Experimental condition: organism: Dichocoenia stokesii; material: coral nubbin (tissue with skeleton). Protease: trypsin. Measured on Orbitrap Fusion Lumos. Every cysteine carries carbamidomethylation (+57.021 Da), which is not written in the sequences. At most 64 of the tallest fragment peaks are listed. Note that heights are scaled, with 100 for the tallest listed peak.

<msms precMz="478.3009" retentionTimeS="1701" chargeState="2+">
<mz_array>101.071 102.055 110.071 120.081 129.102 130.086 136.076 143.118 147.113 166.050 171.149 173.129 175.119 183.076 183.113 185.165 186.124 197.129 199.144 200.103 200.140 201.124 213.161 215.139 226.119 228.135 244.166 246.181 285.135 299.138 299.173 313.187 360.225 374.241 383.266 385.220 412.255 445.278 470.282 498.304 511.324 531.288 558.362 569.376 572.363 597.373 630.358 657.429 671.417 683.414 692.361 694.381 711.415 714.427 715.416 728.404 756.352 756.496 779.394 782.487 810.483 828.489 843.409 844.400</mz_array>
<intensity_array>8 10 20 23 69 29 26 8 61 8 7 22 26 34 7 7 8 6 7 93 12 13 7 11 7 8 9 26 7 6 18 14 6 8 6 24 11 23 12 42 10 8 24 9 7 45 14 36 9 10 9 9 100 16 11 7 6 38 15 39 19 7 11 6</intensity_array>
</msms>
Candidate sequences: {"AQVVIAQVK": "99%"}
Modified residues: none
Formula: C43H78N12O12
Mass error: +1.1 ppm
Order taken from the database: A1-Q2
Peak labels: imm Q = 101.071; y_1-H2O = 129.102; y_1-NH3 = 130.086; y_1 = 147.113; b_2-NH3 = 183.076; b_2 = 200.103; y_2 = 246.181; b_3 = 299.173; int(IAQ) = 313.187; y_3 = 374.241; int(VVIA) = 383.266; int(VIAQ) = 412.255; y_4 = 445.278; b_5 = 511.324; y_5 = 558.362; y_6 = 657.429; y_7 = 756.496